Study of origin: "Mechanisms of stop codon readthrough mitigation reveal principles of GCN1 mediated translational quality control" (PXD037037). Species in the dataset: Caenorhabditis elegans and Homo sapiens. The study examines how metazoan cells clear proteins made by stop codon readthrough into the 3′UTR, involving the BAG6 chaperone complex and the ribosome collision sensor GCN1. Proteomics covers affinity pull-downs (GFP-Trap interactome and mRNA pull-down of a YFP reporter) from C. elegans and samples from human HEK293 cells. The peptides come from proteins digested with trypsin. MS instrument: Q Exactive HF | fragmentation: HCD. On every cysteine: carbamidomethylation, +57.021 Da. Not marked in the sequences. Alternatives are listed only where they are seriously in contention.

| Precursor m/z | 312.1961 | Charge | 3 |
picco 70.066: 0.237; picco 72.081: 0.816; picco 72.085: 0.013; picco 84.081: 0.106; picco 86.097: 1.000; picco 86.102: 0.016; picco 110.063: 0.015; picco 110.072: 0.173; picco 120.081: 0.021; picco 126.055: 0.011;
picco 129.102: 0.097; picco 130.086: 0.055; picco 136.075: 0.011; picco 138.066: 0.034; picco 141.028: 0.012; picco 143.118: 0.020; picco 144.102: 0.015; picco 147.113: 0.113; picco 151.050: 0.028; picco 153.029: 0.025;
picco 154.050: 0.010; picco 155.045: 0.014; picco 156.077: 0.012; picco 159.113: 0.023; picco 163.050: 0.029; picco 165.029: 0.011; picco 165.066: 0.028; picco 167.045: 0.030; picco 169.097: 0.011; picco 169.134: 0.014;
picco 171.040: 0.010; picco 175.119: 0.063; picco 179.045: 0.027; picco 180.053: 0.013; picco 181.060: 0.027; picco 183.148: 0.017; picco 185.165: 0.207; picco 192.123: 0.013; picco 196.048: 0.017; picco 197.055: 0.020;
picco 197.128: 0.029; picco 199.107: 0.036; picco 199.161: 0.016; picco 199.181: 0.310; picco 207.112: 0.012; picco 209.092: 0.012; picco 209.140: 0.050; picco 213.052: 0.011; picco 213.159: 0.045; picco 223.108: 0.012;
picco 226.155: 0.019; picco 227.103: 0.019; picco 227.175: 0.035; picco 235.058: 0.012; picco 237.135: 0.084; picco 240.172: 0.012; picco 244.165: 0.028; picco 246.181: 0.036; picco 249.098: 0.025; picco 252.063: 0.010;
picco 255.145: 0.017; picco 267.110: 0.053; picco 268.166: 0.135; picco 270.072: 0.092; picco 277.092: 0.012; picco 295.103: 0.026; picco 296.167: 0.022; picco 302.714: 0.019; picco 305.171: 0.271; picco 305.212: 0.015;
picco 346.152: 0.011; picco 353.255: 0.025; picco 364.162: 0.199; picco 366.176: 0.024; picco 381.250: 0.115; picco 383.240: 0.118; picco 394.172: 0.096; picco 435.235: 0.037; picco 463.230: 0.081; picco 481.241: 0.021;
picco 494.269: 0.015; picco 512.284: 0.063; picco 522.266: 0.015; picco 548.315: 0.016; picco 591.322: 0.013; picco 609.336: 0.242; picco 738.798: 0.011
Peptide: VLLPEHVK (99%)
Elemental formula: C44H75N11O11; Calculated mass: 933.5648 Da; Precursor mass error: +1.8 ppm; Share of listed intensity explained: 76%; Bonds covered: 6 of 7; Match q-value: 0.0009; Order not shown by the fragments: V1-L2
Matched peaks: y_1 (147.113) | y_2 (246.181) | y_3 (383.240) | y_3++ (192.123) | y_4 (512.284) | y_5 (609.336) | y_5++ (305.171) | b_2 (213.159) | y_1-H2O (129.102) | y_1-NH3 (130.086) | y_4-H2O (494.269) | y_5-H2O (591.322) | y_5-H2O++ (296.167) | a_2 (185.165) | PE-CO internal (199.107) | LL-CO internal (199.181) | PE-H2O internal (209.092) | HV-CO internal (209.140) | PE internal (227.103) | LL internal (227.175) | HV internal (237.135) | EH-H2O internal (249.098) | EH internal (267.110) | PEH-H2O internal (346.152) | PEH internal (364.162) | EHV internal (366.176) | PEHV internal (463.230) | imm. P (70.066) | imm. V (72.081) | imm. K-NH3 (84.081) | imm. L/I (86.097) | imm. H (110.072)